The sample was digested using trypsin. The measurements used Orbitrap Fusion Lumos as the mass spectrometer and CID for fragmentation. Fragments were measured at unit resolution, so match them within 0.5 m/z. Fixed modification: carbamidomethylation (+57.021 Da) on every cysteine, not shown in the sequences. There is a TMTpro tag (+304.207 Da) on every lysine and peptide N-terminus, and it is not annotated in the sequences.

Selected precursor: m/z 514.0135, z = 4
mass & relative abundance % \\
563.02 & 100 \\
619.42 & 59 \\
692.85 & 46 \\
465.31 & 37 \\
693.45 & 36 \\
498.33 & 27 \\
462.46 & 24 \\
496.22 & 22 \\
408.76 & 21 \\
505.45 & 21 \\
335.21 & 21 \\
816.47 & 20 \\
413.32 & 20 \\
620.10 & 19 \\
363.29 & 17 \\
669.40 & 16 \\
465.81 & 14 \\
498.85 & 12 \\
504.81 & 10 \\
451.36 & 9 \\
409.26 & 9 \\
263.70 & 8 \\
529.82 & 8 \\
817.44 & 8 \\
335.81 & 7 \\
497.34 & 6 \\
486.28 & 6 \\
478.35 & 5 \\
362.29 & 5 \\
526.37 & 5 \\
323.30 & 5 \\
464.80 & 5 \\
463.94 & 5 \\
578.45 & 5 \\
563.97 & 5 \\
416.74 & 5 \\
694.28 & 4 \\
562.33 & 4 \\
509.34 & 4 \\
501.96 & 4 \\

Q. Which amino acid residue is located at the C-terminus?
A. K = lysine.

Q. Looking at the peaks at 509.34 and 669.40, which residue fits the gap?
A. For a gap of 160.06, the match is cysteine (C) with carbamidomethylation, with residue mass 160.03.

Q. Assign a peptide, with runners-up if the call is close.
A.
* GFCFLEYEDHK (99%)

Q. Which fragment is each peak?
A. 451.36 y1, 416.74 y4^2, 498.33 y5^2, 563.02 y6^2, 619.42 y7^2, 413.32 y7^3, 692.85 y8^2, 462.46 y8^3, 362.29 b1, 509.34 b2, 669.40 b3, 816.47 b4, 465.31 b5^2, 529.82 b6^2, 817.44 b4 13C